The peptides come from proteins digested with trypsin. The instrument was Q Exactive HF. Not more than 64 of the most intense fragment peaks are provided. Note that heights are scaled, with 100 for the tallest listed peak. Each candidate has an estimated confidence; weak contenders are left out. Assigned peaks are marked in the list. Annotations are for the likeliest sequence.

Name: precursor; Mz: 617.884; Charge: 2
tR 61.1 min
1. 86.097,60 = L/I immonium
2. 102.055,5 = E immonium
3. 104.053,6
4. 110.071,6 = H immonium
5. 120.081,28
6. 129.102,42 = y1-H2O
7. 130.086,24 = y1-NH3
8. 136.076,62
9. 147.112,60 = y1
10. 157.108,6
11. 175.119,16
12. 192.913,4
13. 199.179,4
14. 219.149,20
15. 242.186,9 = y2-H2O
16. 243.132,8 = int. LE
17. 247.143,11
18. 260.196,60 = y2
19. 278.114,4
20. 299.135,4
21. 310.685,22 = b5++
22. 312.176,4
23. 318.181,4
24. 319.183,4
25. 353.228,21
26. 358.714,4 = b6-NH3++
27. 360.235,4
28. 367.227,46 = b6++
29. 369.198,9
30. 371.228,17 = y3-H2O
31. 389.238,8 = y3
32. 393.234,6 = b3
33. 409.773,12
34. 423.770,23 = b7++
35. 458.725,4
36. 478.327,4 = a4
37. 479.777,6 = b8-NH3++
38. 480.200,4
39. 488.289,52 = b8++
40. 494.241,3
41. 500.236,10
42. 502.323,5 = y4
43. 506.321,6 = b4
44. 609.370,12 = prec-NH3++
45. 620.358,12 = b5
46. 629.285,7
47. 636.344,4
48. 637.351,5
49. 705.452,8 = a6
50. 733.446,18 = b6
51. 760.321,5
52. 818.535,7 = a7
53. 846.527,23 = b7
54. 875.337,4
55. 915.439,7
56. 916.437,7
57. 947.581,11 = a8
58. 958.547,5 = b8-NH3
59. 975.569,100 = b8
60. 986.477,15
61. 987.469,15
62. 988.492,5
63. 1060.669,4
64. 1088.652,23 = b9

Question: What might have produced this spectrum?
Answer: RVHINILEIK (confidence 99%)

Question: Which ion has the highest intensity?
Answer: At m/z 975.569 the ion is b8, which denotes the first 8 residues (RVHINILE), charge 1+.

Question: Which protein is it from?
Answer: Small ribosomal subunit protein uS3 (rpsC, A0ABM5M3U0), residues 97 to 106.